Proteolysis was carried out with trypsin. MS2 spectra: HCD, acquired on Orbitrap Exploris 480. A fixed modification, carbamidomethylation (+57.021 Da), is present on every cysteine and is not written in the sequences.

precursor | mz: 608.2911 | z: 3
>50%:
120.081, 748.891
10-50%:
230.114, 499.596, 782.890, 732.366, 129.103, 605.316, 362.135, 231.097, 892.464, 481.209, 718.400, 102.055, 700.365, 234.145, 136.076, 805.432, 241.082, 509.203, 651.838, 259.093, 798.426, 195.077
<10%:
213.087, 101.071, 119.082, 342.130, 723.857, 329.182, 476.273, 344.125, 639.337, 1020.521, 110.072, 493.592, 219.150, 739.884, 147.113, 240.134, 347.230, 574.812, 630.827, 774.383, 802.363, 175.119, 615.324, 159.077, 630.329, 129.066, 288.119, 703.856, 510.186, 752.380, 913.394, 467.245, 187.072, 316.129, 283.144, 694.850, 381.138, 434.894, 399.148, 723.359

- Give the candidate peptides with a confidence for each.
  EETGEEKQSSLEEISK
Certainty: 99%

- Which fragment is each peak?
  101.07 imm Q
102.06 a1
129.10 y1-H2O
147.11 y1
231.10 a2
234.15 y2
241.08 b2-H2O
259.09 b2
288.12 int(ETG)
342.13 b3-H2O
347.23 y3
399.15 b4-H2O
476.27 y4
574.81 y10²⁺
605.32 y5
630.33 y11-H2O²⁺
630.83 y11-NH3²⁺
639.34 y11²⁺
694.85 y12-H2O²⁺
703.86 y12²⁺
718.40 y6
723.36 y13-H2O²⁺
723.86 y13-NH3²⁺
732.37 y13²⁺
774.38 y14-NH3²⁺
782.89 y14²⁺
805.43 y7
892.46 y8
913.39 b8-H2O
1020.52 y9

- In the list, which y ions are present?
  y1, y2, y3, y4, y5, y6, y7, y8, y9, y10, y11, y12, y13 and y14.

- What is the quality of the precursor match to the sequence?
  Calculated m/z: 608.2899; error: +1.9 ppm.